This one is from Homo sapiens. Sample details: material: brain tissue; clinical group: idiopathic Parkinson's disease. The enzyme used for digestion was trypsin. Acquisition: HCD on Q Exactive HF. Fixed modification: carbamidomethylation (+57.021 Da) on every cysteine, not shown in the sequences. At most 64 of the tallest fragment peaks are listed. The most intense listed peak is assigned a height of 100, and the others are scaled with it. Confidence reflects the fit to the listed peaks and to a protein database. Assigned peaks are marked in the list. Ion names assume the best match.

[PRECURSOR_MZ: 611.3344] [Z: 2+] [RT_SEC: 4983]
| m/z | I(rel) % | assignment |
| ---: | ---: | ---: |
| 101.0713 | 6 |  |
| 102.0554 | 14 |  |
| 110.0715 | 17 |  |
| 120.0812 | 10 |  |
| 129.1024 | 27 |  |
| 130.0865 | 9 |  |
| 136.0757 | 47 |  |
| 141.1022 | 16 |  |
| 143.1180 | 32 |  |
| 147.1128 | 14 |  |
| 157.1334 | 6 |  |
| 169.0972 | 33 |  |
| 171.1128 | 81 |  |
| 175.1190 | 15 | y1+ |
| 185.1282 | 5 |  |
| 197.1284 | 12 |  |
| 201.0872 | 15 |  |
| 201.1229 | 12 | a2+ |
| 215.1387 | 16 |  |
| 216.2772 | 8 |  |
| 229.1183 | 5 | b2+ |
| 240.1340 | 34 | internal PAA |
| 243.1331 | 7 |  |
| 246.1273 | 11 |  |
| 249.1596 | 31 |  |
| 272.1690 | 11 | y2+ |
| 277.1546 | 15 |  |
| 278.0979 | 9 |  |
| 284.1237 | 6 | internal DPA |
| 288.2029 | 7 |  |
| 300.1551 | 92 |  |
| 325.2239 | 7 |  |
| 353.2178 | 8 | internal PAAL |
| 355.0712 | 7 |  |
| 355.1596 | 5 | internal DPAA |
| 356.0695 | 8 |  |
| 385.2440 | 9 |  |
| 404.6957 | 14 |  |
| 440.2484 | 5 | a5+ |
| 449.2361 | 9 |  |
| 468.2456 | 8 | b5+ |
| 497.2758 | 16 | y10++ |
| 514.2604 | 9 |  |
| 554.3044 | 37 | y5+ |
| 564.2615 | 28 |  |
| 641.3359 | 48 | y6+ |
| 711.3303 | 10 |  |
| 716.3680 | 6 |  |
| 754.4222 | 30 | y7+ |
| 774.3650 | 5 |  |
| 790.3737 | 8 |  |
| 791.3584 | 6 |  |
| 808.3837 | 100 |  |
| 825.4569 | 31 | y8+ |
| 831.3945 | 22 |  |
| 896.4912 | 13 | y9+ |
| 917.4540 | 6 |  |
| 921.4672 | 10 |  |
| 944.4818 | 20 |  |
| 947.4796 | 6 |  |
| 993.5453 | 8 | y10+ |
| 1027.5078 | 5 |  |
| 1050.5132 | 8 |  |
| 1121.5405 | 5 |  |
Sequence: LDPAALSPANPR [secure, 99%]
Monoisotopic mass: 1220.6513 Da
Share of listed intensity explained: 26%
Backbone bonds with an ion: 8 of 11
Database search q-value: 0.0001
Protein match: Membrane-associated phosphatidylinositol transfer protein 3 (PITPNM3, Q9BZ71)
Residues: 606-617
Neutral mass: 1220.654 Da
Order not fixed by the main ion series: L1-D2, P8-N10